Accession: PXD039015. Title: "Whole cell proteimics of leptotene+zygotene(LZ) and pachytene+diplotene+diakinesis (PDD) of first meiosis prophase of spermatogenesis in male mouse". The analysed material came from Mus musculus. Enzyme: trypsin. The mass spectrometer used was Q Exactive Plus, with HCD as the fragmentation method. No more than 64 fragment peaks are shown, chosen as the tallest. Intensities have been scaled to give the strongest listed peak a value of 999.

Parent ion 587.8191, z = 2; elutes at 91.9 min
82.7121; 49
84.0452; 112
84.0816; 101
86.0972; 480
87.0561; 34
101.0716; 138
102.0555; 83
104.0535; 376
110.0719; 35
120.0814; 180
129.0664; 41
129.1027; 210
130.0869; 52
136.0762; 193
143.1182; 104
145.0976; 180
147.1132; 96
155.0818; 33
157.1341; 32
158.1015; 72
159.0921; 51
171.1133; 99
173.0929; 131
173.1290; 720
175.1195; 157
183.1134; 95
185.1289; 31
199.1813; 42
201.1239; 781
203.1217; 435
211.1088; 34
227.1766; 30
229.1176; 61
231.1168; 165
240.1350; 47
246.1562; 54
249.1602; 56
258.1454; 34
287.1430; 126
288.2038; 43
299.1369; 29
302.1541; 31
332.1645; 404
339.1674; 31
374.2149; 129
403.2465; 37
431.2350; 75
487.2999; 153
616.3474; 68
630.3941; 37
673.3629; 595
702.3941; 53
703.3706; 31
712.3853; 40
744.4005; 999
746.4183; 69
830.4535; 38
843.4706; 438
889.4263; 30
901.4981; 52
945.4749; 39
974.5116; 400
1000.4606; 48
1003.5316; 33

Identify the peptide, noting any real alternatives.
{"SIMVAGELGAAR": "99%"}

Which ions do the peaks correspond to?
- 175.1195: y1 +R
- 246.1562: y2 +A
- 374.2149: y4 +GA
- 487.2999: y5 +L
- 616.3474: y6 +E
- 673.3629: y7 +G
- 744.4005: y8 +A
- 843.4706: y9 +V
- 974.5116: y10 +M
- 201.1239: b2 +SI
- 332.1645: b3 +M
- 431.2350: b4 +V
- 183.1134: b2-H2O
- 173.1290: a2
- 101.0716: internal-AG-CO
- 129.0664: internal-AG
- 143.1182: internal-VA-CO
- 171.1133: internal-VA
- 203.1217: internal-MV-CO
- 231.1168: internal-MV
- 302.1541: internal-MVA
- 84.0452: Imm-E-H2O
- 86.0972: Imm-L/I
- 102.0555: Imm-E
- 104.0535: Imm-M